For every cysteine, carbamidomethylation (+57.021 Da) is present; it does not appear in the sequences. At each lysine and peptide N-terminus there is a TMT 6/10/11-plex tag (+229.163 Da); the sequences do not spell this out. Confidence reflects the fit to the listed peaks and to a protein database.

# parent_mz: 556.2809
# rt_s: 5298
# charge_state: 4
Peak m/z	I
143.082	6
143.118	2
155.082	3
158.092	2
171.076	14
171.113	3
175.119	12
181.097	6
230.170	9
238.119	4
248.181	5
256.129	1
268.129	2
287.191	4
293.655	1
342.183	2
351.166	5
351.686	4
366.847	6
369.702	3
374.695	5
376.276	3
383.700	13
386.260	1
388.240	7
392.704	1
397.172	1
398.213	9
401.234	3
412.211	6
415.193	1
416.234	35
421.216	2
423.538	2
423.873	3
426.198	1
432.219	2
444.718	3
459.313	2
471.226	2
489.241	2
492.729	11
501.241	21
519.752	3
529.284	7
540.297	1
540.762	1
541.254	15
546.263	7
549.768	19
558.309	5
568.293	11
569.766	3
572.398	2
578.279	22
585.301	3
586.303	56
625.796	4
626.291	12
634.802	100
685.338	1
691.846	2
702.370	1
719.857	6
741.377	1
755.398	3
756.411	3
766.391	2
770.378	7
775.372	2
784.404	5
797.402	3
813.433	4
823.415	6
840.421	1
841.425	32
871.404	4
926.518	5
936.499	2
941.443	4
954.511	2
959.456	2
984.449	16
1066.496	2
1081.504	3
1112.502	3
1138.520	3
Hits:
1. GEP[+15.9949]GPTGLP[+15.9949]GPP[+15.9949]GERGGP[+15.9949]GSR (prob. 75%)
Fragment assignments: 143.082 (int P[+15.9949]G-CO), 143.118 (int GL-CO), 155.082 (int GP), 158.092 (y1-NH3+), 171.076 (int P[+15.9949]G), 171.113 (int GL), 175.119 (y1+), 230.170 (intact tag), 238.119 (int GPT-H2O), 256.129 (int GPT), 268.129 (int P[+15.9949]GP), 287.191 (b1+), 351.686 (y7++), 366.847 (y11+++), 388.240 (a2+), 397.172 (int EP[+15.9949]GP), 415.193 (y4-NH3+), 416.234 (b2+), 423.538 (y13+++), 423.873 (y13+++ iso1), 426.198 (int P[+15.9949]GPTG), 432.219 (y4+), 444.718 (y9++), 471.226 (y5-H2O+), 489.241 (y5+), 492.729 (y10-NH3++), 501.241 (y10++), 529.284 (b3+), 540.762 (y11-H2O++), 541.254 (y11-NH3++), 546.263 (y6+), 549.768 (y11++), 558.309 (a4+), 568.293 (b4-H2O+), 569.766 (y12-NH3++), 578.279 (y12++), 586.303 (b4+), 625.796 (y13-H2O++), 626.291 (y13-NH3++), 634.802 (y13++), 685.338 (y7-NH3+), 702.370 (y7+), 719.857 (y15++), 741.377 (p+++), 756.411 (a6+), 766.391 (b6-H2O+), 770.378 (y16++), 784.404 (b6+), 813.433 (a7+), 823.415 (b7-H2O+), 841.425 (b7+), 871.404 (y9-NH3+), 926.518 (a8+), 936.499 (b8-H2O+), 954.511 (b8+), 959.456 (y20-H2O++), 984.449 (y10-NH3+), 1081.504 (y11-NH3+), 1138.520 (y12-NH3+)

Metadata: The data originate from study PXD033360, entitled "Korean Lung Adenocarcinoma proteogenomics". organism=Homo sapiens. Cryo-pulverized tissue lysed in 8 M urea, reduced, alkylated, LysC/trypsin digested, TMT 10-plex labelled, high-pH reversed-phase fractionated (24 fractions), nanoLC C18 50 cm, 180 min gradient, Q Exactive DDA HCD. The sample: material: lung tissue; clinical group: never-smoker lung adenocarcinoma without EGFR or ALK alteration; extract: tryptic peptides, high-pH reversed-phase fraction, global proteome; fraction: 15. The digestion used trypsin. The mass spectrometer used was Q Exactive, with HCD as the fragmentation method.